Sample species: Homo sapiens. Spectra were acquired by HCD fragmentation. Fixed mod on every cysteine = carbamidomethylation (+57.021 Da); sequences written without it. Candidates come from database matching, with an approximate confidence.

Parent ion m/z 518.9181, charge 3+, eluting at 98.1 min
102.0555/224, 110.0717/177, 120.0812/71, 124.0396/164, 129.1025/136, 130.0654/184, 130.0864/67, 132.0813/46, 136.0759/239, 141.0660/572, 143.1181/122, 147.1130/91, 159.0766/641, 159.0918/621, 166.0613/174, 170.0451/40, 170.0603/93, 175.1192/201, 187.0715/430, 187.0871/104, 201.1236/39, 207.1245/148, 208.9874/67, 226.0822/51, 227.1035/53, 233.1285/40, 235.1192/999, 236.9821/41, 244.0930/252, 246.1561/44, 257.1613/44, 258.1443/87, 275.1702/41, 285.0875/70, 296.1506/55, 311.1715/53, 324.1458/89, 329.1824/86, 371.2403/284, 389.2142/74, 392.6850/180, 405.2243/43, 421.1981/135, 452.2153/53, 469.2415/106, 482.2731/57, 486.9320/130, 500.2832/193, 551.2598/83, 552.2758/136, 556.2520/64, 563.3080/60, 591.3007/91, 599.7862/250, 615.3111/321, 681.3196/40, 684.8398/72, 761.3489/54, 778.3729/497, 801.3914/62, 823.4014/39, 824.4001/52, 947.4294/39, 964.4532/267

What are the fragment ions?
147.1130  y1
275.1702  y2
389.2142  y3
552.2758  y4
681.3196  y5
778.3729  y6
964.4532  y7
551.2598  y8++
599.7862  y9++
684.8398  y11++
187.0715  b2
244.0930  b3
296.1506  b6++
129.1025  y1-H2O
130.0864  y1-NH3
257.1613  y2-H2O
258.1443  y2-NH3
761.3489  y6-NH3
947.4294  y7-NH3
226.0822  b3-H2O
159.0766  a2
207.1245  int(PH-CO)
227.1035  int(PE)
235.1192  int(PH)
324.1458  int(HW)
405.2243  int(GLPH)
421.1981  int(PHW)
102.0555  imm E
110.0717  imm H
136.0759  imm Y
159.0918  imm W

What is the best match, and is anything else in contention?
GEGLPHWPEYNQK
How sure: 99%
Close rivals: nothing close